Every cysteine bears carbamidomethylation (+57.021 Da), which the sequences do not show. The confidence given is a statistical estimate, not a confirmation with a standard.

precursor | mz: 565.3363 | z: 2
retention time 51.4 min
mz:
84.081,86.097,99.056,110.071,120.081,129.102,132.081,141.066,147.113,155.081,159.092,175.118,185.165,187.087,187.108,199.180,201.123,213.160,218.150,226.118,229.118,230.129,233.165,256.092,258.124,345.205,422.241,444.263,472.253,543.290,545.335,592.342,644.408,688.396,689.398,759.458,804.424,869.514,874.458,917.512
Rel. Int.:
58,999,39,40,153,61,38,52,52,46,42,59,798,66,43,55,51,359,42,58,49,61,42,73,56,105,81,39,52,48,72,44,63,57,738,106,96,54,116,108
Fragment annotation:
  147.113 y1
  218.150 y2
  422.241 y4
  592.342 y6
  689.398 y7
  345.205 y7^2
  804.424 y8
  917.512 y9
  213.160 b2
  129.102 y1-H2O
  201.123 y2-NH3
  185.165 a2
  155.081 PG internal
  229.118 ID internal
  472.253 PGLGF internal
  543.290 PGLGFA internal
  84.081 Imm-K-NH3
  86.097 Imm-L/I
  120.081 Imm-F
Best match: IVIDPGLGFAK
Reliability: confident, 99%
Monoisotopic mass: 1128.6543 Da | Precursor mass error: +3.3 ppm | Backbone bonds with an ion: 7 of 10 | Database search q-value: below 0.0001 | Source protein: Dihydropteroate synthase (folP, A0ABY6IA65) | Protein positions: 186-196 | Precursor neutral mass: 1128.658 Da | Residues whose order the peaks leave open: I1-V2, G6-L7, G8-F9

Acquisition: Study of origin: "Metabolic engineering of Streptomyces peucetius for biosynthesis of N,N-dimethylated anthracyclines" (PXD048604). Sample source (organism): Streptomyces peucetius subsp. caesius. Proteolysis: trypsin. Which instrument and fragmentation? Q Exactive HF and HCD.